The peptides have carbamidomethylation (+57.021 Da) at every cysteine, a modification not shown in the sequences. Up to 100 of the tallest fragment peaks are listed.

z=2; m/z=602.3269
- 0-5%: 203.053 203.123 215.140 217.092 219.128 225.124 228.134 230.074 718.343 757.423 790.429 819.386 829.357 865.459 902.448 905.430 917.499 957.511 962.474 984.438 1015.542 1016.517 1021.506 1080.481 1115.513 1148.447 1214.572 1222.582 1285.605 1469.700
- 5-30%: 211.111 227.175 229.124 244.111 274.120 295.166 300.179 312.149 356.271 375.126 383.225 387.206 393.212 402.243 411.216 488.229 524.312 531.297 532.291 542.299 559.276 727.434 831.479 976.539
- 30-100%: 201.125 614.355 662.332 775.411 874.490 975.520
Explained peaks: y3 +NLR (402.243); y4 +E (531.297); y5 +M (662.332); y6 +L (775.411); y7 +V (874.490); y8 +T (975.520); y8-H2O (957.511); b2-H2O (211.111); b4-H2O (411.216); b5-H2O (524.312); a2 (201.125); internal NL (228.134)
Candidates:
  EVTVLMENLR (99%)
Elemental formula: C51H90N14O17S
Precursor mass error: +5.3 ppm
Bonds covered: 6 of 9
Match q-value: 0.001
Precursor neutral mass: 1202.639 Da
Order not fixed by the main ion series: E1-V2, N8-R10

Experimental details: Organism(s): Oncorhynchus mykiss. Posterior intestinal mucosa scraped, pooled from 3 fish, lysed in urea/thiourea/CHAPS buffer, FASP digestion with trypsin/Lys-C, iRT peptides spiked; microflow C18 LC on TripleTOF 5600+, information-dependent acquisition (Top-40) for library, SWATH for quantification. Experimental condition: material: posterior intestinal mucosa; treatment: Yersinia ruckeri biotype 2 (A7959-11) bath exposure; time: 3 days post exposure; extract: FASP tryptic digest. The enzyme used for digestion was trypsin. The spectra were recorded on TripleTOF 5600.